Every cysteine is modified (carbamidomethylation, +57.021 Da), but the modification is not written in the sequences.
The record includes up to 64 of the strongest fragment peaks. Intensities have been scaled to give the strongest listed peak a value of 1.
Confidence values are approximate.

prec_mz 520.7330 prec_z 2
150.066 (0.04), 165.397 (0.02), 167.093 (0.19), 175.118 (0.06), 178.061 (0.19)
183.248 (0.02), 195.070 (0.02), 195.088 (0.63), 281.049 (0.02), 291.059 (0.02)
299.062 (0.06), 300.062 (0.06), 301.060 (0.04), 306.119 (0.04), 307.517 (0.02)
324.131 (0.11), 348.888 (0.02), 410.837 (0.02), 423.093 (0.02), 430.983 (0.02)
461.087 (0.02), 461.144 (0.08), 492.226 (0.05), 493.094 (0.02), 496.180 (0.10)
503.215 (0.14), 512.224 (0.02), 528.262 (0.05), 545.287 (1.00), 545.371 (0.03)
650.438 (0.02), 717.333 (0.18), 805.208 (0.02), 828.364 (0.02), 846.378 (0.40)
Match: GHEGDPCLR (0.99)
PTMs: only the fixed ones
Molecular formula: C41H65N15O15S
Calculated mass: 1039.4505 Da
Bonds covered: 5 of 8
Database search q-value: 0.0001
Source protein: Dickkopf-related protein 2 (Dkk2, Q9QYZ8)
Residues: 177-185
Observed mass: 1039.451 Da
Order not shown by the fragments: G4-D5, P6-L8
Peak assignments: 167.093 a2, 175.118 y1, 195.088 b2, 306.119 b3-H2O, 324.131 b3, 492.226 y8^2, 496.180 b5, 512.224 prec-NH3^2, 528.262 y4-NH3, 545.287 y4, 717.333 y6, 828.364 y7-H2O, 846.378 y7

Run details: organism=Mus musculus. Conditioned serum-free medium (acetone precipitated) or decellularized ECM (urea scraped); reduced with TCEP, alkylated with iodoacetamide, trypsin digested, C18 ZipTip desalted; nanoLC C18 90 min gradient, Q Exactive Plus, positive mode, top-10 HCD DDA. Proteins were subjected to digestion with trypsin. The technique used to fragment the peptides was HCD.